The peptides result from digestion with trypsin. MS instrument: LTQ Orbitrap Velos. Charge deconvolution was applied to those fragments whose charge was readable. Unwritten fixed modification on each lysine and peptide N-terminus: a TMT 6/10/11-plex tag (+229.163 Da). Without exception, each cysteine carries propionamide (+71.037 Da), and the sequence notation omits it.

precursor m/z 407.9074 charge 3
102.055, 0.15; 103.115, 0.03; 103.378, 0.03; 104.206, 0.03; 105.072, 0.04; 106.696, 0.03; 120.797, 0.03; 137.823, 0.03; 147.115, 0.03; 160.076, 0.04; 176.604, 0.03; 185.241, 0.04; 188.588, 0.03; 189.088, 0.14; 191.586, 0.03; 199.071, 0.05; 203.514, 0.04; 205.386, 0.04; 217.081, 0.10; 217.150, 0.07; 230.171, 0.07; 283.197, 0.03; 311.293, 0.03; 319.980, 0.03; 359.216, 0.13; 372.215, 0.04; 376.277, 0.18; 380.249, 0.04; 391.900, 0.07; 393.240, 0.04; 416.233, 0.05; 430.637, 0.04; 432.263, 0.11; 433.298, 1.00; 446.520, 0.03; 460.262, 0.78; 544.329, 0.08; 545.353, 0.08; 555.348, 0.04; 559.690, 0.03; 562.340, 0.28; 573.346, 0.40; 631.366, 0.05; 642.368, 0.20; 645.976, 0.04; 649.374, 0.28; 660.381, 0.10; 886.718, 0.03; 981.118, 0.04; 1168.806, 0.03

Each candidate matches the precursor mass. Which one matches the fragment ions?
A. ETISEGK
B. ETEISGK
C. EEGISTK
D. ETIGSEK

A
The number of matched b and y ions is 9 for A, 6 for B, 3 for C and 6 for D.

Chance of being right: 99%
Matched peaks: 102.055 [Imm-E], 189.088 [int(SE-CO)], 199.071 [int(SE-H2O)], 217.081 [int(SE)], 217.150 [y2++], 230.171 [tag ion], 359.216 [b1+], 376.277 [y1+], 433.298 [y2+], 460.262 [b2+], 544.329 [y3-H2O+], 545.353 [a3+], 562.340 [y3+], 573.346 [b3+], 631.366 [y4-H2O+], 642.368 [b4-H2O+], 649.374 [y4+], 660.381 [b4+]